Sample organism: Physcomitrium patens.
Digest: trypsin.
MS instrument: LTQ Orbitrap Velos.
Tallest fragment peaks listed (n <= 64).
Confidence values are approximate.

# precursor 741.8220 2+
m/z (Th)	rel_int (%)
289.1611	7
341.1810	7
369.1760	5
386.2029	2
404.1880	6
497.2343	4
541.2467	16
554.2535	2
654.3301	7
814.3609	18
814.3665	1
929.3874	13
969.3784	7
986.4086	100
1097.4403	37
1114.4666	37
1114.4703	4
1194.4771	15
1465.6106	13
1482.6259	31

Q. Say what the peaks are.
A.
289.1611 y2 +NR
404.1880 y3 +D
541.2467 y4 +H
654.3301 y5 +L
814.3609 y6 +C[+57.0215]
929.3874 y7 +D
986.4086 y8 +G
1114.4703 y9 +Q
369.1760 b4
497.2343 b5 +Q
554.2535 b6 +G
1194.4771 b11
969.3784 y8-NH3
1097.4403 y9-NH3
341.1810 a4
1482.6259 p
386.2029 internal SGLQ

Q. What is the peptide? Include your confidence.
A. [-17.0265]-QSGLQGDC[+57.0215]LHDNR (very high)

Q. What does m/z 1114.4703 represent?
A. At m/z 1114.4703 the ion is y9, which denotes the last 9 residues (QGDCLHDNR), charge 1+.